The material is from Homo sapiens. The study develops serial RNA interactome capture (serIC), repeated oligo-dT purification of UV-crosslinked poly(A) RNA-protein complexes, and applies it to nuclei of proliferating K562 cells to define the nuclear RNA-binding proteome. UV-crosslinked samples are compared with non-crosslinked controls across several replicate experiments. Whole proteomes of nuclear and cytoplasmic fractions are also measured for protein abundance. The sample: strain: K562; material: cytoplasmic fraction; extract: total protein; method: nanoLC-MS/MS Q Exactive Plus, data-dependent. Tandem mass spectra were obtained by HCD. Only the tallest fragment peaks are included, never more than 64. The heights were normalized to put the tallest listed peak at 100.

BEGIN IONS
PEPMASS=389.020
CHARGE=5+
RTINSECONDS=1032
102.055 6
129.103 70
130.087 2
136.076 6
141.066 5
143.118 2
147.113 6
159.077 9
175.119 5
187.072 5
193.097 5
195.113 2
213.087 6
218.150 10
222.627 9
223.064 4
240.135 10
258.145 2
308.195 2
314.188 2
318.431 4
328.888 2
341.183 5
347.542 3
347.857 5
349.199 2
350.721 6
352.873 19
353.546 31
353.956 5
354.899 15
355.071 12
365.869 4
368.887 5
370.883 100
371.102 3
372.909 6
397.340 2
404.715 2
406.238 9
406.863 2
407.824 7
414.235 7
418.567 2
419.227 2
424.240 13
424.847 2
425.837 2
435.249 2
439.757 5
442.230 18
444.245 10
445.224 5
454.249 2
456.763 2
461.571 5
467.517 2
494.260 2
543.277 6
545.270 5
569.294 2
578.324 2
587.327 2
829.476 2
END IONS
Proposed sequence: GEKVEKPDTKEKKPEAK
Probability: 99%
Next best: -
Chemical formula: C84H145N23O29; From protein: Large ribosomal subunit protein eL6 (RPL6, Q02878)
Peak annotations:
102.06: Imm-E
129.10: y1-H2O+
130.09: y1-NH3+
147.11: y1+
159.08: a2+
187.07: b2+
218.15: y2+
222.63: y4++
341.18: int. KPD
350.72: y6++
353.55: y9+++
406.24: y7-H2O++
414.24: b4+
424.24: y11+++
442.23: b8++
444.25: y4+
543.28: b5+
578.32: y10-H2O++
587.33: y10++
829.48: y7+